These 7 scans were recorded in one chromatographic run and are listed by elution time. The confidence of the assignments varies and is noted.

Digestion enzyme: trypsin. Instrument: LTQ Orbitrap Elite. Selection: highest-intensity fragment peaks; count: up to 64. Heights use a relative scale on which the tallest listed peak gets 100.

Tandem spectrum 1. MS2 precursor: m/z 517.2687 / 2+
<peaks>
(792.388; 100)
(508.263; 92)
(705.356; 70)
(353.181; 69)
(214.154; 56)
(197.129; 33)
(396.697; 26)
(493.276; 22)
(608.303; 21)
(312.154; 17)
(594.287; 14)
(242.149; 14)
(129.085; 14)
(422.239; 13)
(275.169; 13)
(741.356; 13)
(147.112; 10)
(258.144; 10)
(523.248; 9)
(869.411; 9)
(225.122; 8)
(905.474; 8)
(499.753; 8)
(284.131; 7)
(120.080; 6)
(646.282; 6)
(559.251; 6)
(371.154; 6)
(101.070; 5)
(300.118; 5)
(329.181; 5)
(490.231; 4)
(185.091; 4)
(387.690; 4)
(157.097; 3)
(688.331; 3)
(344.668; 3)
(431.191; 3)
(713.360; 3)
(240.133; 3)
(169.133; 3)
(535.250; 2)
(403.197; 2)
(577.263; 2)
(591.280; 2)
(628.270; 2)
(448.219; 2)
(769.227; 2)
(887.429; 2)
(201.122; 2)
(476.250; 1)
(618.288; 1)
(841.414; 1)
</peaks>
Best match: QISPDAFQK
Confidence: 99%
Error: -1.1 ppm; Measured neutral mass: 1032.523 Da
Assignments:
- y1, 147.112
- y2, 275.169
- y3, 422.239
- y4, 493.276
- y5, 608.303
- y6, 705.356
- y6²⁺, 353.181
- y7, 792.388
- y7²⁺, 396.697
- y8, 905.474
- b2, 242.149
- b3, 329.181
- b8, 887.429
- y2-NH3, 258.144
- y4-NH3, 476.250
- y5-NH3, 591.280
- y6-NH3, 688.331
- y6-NH3²⁺, 344.668
- y7-H2O²⁺, 387.690
- b2-NH3, 225.122
- b3-NH3, 312.154
- b5-H2O, 523.248
- b6-H2O, 594.287
- b7-H2O, 741.356
- b8-H2O, 869.411
- a1, 101.070
- a2, 214.154
- parent-H2O²⁺, 508.263
- int(SP-CO), 157.097
- int(SP), 185.091
- int(IS), 201.122
- int(SPD), 300.118
- int(SPDA), 371.154
- int(PDAF), 431.191
- int(PDAFQ), 559.251
- imm F, 120.080

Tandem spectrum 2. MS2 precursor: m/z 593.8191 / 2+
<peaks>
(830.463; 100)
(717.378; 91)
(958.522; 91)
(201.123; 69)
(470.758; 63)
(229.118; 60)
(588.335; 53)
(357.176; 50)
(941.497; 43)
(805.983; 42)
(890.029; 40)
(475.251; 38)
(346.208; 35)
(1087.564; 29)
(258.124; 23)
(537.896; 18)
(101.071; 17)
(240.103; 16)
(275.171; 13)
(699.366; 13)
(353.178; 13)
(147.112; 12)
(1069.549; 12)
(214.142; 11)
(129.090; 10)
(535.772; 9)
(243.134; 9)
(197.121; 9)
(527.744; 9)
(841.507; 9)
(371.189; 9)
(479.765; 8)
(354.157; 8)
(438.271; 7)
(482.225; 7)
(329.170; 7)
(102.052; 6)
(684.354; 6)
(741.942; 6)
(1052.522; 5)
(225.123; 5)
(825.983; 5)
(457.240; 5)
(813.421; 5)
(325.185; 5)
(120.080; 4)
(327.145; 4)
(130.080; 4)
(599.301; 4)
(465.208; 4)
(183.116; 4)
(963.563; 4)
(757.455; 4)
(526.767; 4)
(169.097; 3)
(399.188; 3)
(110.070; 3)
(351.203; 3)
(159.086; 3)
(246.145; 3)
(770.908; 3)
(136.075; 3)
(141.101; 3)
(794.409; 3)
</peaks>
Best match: VEQLELEAQK
Confidence: 99%
Error: -0.4 ppm; Measured neutral mass: 1185.624 Da
Assignments:
- y1, 147.112
- y2, 275.171
- y3, 346.208
- y4, 475.251
- y5, 588.335
- y6, 717.378
- y7, 830.463
- y8, 958.522
- y8²⁺, 479.765
- y9, 1087.564
- b2, 229.118
- b3, 357.176
- b5, 599.301
- y4-H2O, 457.240
- y6-H2O, 699.366
- y8-NH3, 941.497
- y8-H2O²⁺, 470.758
- y9-H2O, 1069.549
- y9-NH3²⁺, 535.772
- a2, 201.123
- int(LE-H2O), 225.123
- int(LE), 243.134
- int(EQL), 371.189
- imm Q, 101.071

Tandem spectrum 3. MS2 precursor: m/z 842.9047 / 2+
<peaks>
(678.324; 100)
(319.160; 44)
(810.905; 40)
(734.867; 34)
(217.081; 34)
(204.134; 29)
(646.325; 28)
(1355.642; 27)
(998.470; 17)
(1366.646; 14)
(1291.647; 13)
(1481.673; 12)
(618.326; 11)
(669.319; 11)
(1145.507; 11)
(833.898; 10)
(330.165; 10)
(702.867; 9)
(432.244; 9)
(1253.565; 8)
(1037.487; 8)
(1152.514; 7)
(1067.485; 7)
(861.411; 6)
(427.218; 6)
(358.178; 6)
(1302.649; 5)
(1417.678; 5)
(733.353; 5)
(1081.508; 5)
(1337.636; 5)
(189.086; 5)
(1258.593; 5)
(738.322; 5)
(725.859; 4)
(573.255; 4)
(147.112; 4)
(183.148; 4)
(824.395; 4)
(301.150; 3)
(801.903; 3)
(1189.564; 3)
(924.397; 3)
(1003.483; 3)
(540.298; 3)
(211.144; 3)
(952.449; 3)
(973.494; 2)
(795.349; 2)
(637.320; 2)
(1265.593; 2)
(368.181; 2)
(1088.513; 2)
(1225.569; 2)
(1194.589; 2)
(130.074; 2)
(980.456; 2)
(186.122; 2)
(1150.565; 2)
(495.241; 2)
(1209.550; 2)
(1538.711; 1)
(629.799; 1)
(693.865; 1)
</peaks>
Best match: unknown
Measured neutral mass: 1683.795 Da

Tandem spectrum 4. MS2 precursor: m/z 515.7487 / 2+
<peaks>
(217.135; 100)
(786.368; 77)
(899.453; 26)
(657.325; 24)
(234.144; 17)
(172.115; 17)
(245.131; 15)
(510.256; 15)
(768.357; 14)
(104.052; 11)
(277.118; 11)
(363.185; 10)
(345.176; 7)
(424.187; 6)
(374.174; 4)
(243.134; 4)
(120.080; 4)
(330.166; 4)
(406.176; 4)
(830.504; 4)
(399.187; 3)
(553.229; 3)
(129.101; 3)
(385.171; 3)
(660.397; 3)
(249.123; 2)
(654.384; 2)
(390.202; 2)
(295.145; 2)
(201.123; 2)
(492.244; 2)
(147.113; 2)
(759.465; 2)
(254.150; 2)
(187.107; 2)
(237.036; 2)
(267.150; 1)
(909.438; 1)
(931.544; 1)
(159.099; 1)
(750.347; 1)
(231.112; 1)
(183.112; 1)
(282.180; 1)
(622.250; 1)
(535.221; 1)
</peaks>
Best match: MIEFFESK
Confidence: 98%
Error: -1.2 ppm; Measured neutral mass: 1029.483 Da
Assignments:
- y1, 147.113
- y2, 234.144
- y3, 363.185
- y4, 510.256
- y5, 657.325
- y6, 786.368
- y7, 899.453
- b2, 245.131
- b3, 374.174
- y1-H2O, 129.101
- y3-H2O, 345.176
- y4-H2O, 492.244
- y6-H2O, 768.357
- y6-NH3²⁺, 385.171
- a2, 217.135
- int(IE), 243.134
- int(EF-CO), 249.123
- int(FF-CO), 267.150
- int(EF), 277.118
- int(FF), 295.145
- int(IEF), 390.202
- int(EFF-H2O), 406.176
- int(EFF), 424.187
- int(EFFE), 553.229
- imm M, 104.052
- imm F, 120.080

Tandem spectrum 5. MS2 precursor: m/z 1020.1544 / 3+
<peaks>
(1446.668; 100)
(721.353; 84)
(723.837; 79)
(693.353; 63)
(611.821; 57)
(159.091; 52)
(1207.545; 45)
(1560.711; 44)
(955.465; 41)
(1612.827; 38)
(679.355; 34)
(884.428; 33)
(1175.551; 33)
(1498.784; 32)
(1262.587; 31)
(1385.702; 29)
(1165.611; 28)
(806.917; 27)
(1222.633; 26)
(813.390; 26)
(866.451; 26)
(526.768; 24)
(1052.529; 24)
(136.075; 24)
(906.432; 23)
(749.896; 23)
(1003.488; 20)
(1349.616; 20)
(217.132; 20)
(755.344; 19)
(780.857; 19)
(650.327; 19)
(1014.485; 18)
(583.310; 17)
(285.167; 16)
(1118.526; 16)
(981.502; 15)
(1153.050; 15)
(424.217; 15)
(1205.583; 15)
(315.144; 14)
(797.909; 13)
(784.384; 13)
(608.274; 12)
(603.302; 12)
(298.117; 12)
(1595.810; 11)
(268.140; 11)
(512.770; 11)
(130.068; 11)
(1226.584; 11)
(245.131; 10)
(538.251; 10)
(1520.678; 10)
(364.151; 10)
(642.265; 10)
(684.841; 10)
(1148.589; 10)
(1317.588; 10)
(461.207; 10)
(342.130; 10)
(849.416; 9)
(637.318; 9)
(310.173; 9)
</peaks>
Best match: [-17.0265]-QRPGQGLEWIGMTHPNSGSTNYNQKFK
Confidence: 60%
Other contenders: another sequence or form (prob. 40%)
Measured neutral mass: 3057.441 Da
Assignments:
- y11²⁺, 637.318
- y21²⁺, 1226.584
- b2, 268.140
- b8, 849.416
- b10, 1148.589
- b11, 1205.583
- b11²⁺, 603.302
- y8-H2O²⁺, 512.770
- y18-H2O²⁺, 1003.488
- b16-H2O²⁺, 884.428
- parent-NH3³⁺, 1014.485
- imm Y, 136.075
- imm W, 159.091

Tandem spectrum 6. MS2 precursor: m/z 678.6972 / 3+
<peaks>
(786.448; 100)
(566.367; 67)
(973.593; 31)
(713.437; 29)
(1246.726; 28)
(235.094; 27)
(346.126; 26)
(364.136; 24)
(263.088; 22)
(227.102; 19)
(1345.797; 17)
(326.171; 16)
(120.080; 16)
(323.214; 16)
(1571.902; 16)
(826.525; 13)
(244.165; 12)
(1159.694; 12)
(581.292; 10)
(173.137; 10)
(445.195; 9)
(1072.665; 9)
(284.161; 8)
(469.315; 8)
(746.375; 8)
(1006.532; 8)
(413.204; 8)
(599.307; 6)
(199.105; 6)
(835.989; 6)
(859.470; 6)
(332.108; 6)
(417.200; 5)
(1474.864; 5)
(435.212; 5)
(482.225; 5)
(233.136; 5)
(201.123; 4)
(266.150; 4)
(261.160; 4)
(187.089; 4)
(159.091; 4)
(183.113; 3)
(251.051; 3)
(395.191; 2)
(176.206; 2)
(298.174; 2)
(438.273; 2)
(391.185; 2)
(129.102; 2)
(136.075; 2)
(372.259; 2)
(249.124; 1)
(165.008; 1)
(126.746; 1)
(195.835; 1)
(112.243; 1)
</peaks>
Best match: unidentified
Measured neutral mass: 2033.070 Da

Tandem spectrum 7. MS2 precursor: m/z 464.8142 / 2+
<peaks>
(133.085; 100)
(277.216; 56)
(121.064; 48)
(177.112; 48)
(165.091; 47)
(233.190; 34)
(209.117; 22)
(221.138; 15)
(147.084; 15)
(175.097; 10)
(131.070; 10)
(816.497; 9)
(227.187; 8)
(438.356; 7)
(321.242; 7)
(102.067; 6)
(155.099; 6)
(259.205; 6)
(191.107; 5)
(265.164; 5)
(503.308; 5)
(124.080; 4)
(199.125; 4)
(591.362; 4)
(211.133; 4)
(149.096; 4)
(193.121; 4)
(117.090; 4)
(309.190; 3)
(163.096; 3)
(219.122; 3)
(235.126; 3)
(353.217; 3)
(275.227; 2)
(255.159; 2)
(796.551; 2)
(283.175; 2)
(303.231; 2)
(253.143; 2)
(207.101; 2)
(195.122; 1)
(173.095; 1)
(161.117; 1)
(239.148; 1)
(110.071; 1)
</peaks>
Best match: unassigned
Measured neutral mass: 927.614 Da